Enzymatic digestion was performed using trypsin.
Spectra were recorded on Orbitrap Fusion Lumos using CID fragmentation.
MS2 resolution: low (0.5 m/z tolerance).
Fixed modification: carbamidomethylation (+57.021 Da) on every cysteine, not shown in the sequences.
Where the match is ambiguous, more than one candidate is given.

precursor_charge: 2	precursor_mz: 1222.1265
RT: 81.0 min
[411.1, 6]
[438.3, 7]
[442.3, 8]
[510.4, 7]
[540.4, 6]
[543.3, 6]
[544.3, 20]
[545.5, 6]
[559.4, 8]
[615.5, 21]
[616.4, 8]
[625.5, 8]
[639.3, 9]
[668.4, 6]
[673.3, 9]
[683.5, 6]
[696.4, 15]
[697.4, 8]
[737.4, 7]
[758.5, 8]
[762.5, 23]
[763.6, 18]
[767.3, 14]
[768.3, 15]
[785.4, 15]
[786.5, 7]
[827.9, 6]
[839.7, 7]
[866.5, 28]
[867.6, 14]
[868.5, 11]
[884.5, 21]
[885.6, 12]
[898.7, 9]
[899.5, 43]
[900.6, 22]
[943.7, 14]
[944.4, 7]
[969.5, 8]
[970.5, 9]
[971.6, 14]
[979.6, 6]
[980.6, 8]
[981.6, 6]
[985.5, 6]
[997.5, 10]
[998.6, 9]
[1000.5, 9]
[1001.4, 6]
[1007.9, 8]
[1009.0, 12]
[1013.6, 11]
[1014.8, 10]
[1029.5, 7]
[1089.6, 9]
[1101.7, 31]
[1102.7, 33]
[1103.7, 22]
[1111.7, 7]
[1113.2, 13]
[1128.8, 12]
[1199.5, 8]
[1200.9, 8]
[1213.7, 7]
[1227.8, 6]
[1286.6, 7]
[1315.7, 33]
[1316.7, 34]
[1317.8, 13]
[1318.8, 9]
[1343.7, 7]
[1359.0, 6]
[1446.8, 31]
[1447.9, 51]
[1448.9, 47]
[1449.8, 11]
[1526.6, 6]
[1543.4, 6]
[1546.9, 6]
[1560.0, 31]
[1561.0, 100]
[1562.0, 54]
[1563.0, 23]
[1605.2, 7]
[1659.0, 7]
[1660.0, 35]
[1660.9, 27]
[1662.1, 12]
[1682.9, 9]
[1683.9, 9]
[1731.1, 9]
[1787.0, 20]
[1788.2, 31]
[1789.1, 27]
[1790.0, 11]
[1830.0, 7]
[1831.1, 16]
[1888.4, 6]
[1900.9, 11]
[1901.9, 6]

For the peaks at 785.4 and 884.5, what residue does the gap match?
gap=99.1; residue=valine (V); residue mass=99.1

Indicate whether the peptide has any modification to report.
None.

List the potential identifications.
EIADEVGAVLMVDMAHFAGLVAGK
Match confidence: 0.99

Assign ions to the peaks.
y9 899.5
y13+i 1316.7
y13 1315.7
y14 1446.8
y11 1101.7
y15 1560.0
b9-H2O 866.5
y8 762.5
y9+i 900.6
b9 884.5
y7 615.5
y6 544.3
y18 1787.0
b8 785.4
b7-H2O 696.4
b8-NH3 768.3
b8-H2O 767.3
b9-H2O+i 867.6
y19²⁺ 943.7
b9+i 885.6
b10 997.5
y10 970.5
b6-H2O 639.3
b10-NH3 980.6
b7-H2O+i 697.4
a10 969.5
y7+i 616.4
y16 1659.0
b8+i 786.5
b15-H2O 1526.6
b4-H2O 411.1
b5-H2O 540.4
b10-H2O 979.6
y6+i 545.5
b12 1227.8
b10-NH3+i 981.6